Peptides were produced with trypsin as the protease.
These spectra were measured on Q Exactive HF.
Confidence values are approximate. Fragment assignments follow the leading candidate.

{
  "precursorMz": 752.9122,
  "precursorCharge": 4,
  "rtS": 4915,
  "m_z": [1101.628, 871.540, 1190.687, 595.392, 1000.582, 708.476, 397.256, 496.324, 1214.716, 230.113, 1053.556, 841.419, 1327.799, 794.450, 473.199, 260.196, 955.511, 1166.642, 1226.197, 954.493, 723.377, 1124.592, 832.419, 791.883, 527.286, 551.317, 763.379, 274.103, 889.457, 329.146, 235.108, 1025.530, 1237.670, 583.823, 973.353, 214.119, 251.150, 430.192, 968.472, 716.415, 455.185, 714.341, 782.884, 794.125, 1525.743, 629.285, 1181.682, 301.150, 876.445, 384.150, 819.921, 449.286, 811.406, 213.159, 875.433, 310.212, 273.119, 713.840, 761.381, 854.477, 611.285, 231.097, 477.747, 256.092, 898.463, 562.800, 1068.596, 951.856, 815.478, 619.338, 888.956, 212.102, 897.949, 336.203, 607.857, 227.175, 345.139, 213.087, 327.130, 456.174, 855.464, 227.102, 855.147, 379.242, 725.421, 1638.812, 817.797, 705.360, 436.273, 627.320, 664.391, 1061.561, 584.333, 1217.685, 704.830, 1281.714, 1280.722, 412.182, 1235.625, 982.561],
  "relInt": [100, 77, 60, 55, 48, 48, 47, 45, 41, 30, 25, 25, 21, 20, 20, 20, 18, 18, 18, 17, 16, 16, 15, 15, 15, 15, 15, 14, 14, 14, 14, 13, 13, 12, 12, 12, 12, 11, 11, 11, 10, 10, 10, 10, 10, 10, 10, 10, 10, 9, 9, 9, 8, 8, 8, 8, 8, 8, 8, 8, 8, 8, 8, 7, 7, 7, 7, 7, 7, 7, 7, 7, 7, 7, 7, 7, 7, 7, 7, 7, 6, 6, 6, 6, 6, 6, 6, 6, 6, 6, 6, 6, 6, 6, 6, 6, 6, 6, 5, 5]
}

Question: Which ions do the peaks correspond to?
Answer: y9 = 1101.628; y7 = 871.540; y20²⁺ = 1190.687; y5 = 595.392; y8 = 1000.582; y6 = 708.476; y3 = 397.256; y4 = 496.324; y10 = 1214.716; int TQ = 230.113; b16²⁺ = 841.419; y11 = 1327.799; y2 = 260.196; y21²⁺ = 1226.197; b16-H2O²⁺ = 832.419; b15²⁺ = 791.883; y9²⁺ = 551.317; int GDT = 274.103; b17-NH3²⁺ = 889.457; b4 = 329.146; b3 = 214.119; int HL = 251.150; b5 = 430.192; b10 = 968.472; b15-H2O²⁺ = 782.884; y20³⁺ = 794.125; b7 = 629.285; y20-H2O²⁺ = 1181.682; a4 = 301.150; int LVVH = 449.286; int LV = 213.159; b7-H2O = 611.285; int TE = 231.097; int GDT-H2O = 256.092; b17-H2O²⁺ = 888.956; int TQ-H2O = 212.102; int VVH = 336.203; y10²⁺ = 607.857; int LL = 227.175; int DTQ = 345.139; int TE-H2O = 213.087; int DTQ-H2O = 327.130; int PE = 227.102; y3-H2O = 379.242; y21³⁺ = 817.797; y7²⁺ = 436.273; y21-NH3²⁺ = 1217.685; y22-NH3²⁺ = 1281.714; b5-H2O = 412.182; y8-H2O = 982.561

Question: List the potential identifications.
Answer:
1) GVGDTQAPEIDRTELVLLTEYLVVHLK: 99%

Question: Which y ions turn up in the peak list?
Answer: y2, y3, y4, y5, y6, y7, y8, y9, y10, y11, y20 and y21.